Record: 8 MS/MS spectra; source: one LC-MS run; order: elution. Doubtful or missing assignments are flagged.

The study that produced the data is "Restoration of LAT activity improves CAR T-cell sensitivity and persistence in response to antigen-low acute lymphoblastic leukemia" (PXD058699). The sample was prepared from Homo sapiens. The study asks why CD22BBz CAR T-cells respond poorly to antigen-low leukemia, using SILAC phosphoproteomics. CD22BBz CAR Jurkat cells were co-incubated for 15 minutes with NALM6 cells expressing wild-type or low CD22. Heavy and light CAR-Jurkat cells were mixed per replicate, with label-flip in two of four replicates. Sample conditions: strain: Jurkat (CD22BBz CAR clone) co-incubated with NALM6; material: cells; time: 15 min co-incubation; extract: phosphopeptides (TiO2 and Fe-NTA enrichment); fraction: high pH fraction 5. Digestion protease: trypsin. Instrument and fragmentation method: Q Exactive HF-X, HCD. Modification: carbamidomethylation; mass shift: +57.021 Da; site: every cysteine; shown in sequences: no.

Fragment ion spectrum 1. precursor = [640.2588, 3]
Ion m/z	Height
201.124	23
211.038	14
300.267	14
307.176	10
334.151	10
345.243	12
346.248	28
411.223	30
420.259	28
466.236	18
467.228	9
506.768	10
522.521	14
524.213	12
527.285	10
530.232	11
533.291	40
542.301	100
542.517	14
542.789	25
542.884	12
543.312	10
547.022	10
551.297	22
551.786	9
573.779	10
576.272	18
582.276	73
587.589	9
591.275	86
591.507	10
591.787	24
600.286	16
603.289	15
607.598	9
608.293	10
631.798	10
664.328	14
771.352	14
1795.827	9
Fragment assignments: 530.232 y4 | 334.151 y5++ +H | 467.228 b4 | 466.236 y4-CH4SO | 201.124 a2 | 607.598 precursor-H3PO4+++
Suggested sequence: DLTHSDSESS[Phospho]LHM[Oxidation]SDR[Label:13C(6)], outside chance; or DLTHS[Phospho]DSESSLHM[Oxidation]SDR[Label:13C(6)], outside chance; or DLTHSDSES[Phospho]SLHM[Oxidation]SDR[Label:13C(6)], outside chance; or DLTHSDS[Phospho]ESSLHM[Oxidation]SDR[Label:13C(6)], outside chance
Too few site-determining ions to place the modification firmly.

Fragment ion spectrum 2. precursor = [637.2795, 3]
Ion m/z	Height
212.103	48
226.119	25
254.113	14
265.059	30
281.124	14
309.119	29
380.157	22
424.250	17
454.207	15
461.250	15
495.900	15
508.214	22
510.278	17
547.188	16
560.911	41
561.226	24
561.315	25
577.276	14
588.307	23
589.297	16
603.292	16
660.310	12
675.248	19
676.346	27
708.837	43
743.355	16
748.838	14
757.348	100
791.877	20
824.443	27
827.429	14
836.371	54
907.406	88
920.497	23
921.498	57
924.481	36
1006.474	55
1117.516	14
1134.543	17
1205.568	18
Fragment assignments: 424.250 y3 +CLK[Label:2H(4)] | 561.315 y4 +H | 676.346 y5 +D | 836.371 y6 +C | 907.406 y7 +A | 454.207 y7++ | 1006.474 y8 +V | 1134.543 y9 +Q | 1205.568 y10 +A | 603.292 y10++ | 660.310 y11++ +N | 708.837 y12++ +P | 560.911 y14+++ +PS[Phospho] | 1117.516 y9-NH3 | 743.355 y13-H3PO4++ | 791.877 y14-H3PO4++ | 212.103 b3-H2O | 265.059 internal-PS[Phospho] | 547.188 internal-PS[Phospho]PNA | 675.248 internal-PS[Phospho]PNAQ
Suggested sequence: ASAPS[Phospho]PNAQVACDHCLK[Label:2H(4)], probable
Molecular formula: C74H117[2H]4N24O29PS2; Mass error: +0.3 ppm; Organism: Homo sapiens

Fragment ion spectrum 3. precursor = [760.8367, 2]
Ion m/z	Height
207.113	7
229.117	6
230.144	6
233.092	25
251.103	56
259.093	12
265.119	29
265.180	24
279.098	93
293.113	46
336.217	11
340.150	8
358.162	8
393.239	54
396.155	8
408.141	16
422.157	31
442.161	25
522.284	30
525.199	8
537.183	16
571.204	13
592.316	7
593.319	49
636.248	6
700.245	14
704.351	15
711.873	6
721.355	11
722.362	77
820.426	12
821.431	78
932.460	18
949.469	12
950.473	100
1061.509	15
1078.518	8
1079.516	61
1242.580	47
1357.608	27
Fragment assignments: 265.180 y2 +NK[Label:2H(4)] | 336.217 y3 +A | 393.239 y4 +G | 522.284 y5 +E | 593.319 y6 +A | 722.362 y7 +E | 821.431 y8 +V | 950.473 y9 +E | 1079.516 y10 +E | 1242.580 y11 +Y | 1357.608 y12 +D | 279.098 b2 +YD | 442.161 b3 +Y | 571.204 b4 +E | 700.245 b5 +E | 704.351 y7-H2O | 932.460 y9-H2O | 1061.509 y10-H2O | 251.103 a2 | 229.117 internal-EV | 259.093 internal-EE | 265.119 internal-YE-CO | 293.113 internal-YE | 340.150 internal-EEV-H2O | 358.162 internal-EEV | 408.141 internal-DYE | 422.157 internal-YEE | 537.183 internal-DYEE
Suggested sequence: YDYEEVEAEGANK[Label:2H(4)], secure
Molecular formula: C65H89[2H]4N15O27; Mass error: -1.8 ppm; Organism: Homo sapiens

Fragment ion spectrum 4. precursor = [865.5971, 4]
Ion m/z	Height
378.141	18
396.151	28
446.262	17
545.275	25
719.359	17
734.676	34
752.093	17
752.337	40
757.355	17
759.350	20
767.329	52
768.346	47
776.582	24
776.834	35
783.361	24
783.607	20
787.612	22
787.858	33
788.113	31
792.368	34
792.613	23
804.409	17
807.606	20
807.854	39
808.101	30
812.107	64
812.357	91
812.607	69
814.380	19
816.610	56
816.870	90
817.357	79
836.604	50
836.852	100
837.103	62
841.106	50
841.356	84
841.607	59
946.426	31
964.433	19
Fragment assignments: 446.262 y4 | 804.409 y7 +KDD | 545.275 y10++ +GEV | 396.151 b3 +EEH | 757.355 y14-H3PO4++ | 814.380 y15-H3PO4++ | 378.141 b3-H2O | 964.433 b9-H3PO4 | 841.106 precursor-H3PO4++++ | 841.356 precursor-H3PO4++++ isotope | 841.607 precursor-H3PO4++++ 2nd isotope
Suggested sequence: EEHGIELSS[Phospho]PRHS[Phospho]DNPS[Phospho]EEGEVKDDGLEK, uncertain; or EEHGIELS[Phospho]S[Phospho]PRHSDNPS[Phospho]EEGEVKDDGLEK, outside chance; or EEHGIELS[Phospho]SPRHS[Phospho]DNPS[Phospho]EEGEVKDDGLEK, outside chance
Too few site-determining ions to place the modification firmly.

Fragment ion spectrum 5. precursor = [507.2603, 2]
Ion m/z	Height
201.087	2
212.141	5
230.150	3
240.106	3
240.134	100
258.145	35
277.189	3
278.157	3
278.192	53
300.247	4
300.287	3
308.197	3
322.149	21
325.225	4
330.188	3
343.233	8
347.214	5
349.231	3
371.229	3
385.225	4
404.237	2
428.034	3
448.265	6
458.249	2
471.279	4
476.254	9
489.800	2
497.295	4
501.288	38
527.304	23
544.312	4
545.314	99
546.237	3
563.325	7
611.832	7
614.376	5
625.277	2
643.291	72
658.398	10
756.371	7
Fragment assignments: 278.192 y2 +PR[Label:13C(6)] | 546.237 y4 +TS[Phospho] | 643.291 y5 +P | 322.149 y5++ | 756.371 y6 +L | 258.145 b3 +GSL | 371.229 b4 +L | 347.214 y3-H3PO4 | 448.265 y4-H3PO4 | 545.314 y5-H3PO4 | 625.277 y5-H2O | 658.398 y6-H3PO4 | 240.134 b3-H2O | 230.150 a3 | 343.233 a4
Suggested sequence: GSLLPTS[Phospho]PR[Label:13C(6)], secure
Molecular formula: C34[13C]6H71N12O16P; Mass error: +1.0 ppm

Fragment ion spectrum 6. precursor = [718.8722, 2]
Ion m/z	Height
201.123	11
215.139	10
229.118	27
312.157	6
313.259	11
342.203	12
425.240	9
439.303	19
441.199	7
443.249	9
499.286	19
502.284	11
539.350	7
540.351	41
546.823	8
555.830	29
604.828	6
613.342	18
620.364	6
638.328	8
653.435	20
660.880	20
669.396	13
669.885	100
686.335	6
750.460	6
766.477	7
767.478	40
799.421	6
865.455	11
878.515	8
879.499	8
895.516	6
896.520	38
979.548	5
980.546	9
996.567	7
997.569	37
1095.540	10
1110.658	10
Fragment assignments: 313.259 y2 +K[Label:2H(4)]R[Label:13C(6)] | 638.328 y5 +TGS[Phospho] | 865.455 y7 +NL | 1095.540 y9 +TE | 229.118 b2 +LD | 342.203 b3 +L | 443.249 b4 +T | 686.335 b6 +EN | 799.421 b7 +L | 439.303 y4-H3PO4 | 540.351 y5-H3PO4 | 653.435 y6-H3PO4 | 767.478 y7-H3PO4 | 896.520 y8-H3PO4 | 997.569 y9-H3PO4 | 499.286 y9-H3PO4++ | 1110.658 y10-H3PO4 | 555.830 y10-H3PO4++ | 613.342 y11-H3PO4++ | 425.240 b4-H2O | 201.123 a2 | 669.885 precursor-H3PO4++ | 215.139 internal-LT
Suggested sequence: LDLTENLTGS[Phospho]K[Label:2H(4)]R[Label:13C(6)], secure
Molecular formula: C50[13C]6H96[2H]4N17O24P; Mass error: -1.3 ppm; Organism: Homo sapiens

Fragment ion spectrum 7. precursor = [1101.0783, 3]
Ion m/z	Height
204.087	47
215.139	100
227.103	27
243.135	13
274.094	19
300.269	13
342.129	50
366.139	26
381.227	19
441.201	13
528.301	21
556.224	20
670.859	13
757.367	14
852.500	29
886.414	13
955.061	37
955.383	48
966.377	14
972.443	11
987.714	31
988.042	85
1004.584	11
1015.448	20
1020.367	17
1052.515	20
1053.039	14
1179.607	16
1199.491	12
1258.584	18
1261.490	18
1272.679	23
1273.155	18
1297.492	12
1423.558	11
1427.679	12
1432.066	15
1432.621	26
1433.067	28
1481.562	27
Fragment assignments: 381.227 y3 +TEK[Label:2H(4)] | 528.301 y4 +F | 757.367 y6 +ND | 886.414 y7 +E | 1015.448 y8 +E | 1297.492 y10 +S[Phospho]D | 1020.367 y24+++ | 243.135 b2 +EI | 1199.491 y10-H3PO4 | 215.139 a2 | 342.129 internal-PED | 441.201 internal-PEDV | 556.224 internal-PEDVD
Suggested sequence: EIPEDVDM[Oxidation]EEEK[Label:2H(4)]ES[Phospho]EDS[Phospho]DEENDFTEK[Label:2H(4)], probable
Molecular formula: C126H183[2H]8N29O68P2S; Mass error: +1.6 ppm; Organism: Homo sapiens

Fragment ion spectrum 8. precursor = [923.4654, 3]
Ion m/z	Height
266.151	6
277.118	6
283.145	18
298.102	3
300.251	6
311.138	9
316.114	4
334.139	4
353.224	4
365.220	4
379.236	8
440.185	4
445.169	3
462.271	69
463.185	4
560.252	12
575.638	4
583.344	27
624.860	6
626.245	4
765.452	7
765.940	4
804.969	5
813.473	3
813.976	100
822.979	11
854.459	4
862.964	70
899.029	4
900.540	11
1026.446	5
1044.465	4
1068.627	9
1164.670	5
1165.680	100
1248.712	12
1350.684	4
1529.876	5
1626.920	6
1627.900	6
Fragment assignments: 353.224 y3 +TAR[Label:13C(6)] | 900.540 y8 | 1068.627 y10 +PA | 1165.680 y11 +P | 583.344 y11++ | 862.964 y16++ | 311.138 b2 +YF | 440.185 b3 +E | 626.245 b5 +GE | 1044.465 b9 | 1248.712 y12-H3PO4 | 624.860 y12-H3PO4++ | 765.452 y15-H3PO4++ | 813.976 y16-H3PO4++ | 854.459 y16-NH3++ | 899.029 y18-H3PO4++ | 283.145 a2 | 266.151 internal-PPA | 277.118 internal-FE | 298.102 internal-EGE-H2O | 316.114 internal-EGE | 334.139 internal-FEG | 365.220 internal-GLPP | 379.236 internal-LPPA | 463.185 internal-FEGE | 560.252 internal-PPALT[Phospho]
Suggested sequence: YFEGEFTGLPPALT[Phospho]PPAPHSLLTAR[Label:13C(6)], probable
Molecular formula: C120[13C]6H189N30O38P; Mass error: +0.9 ppm; Organism: Homo sapiens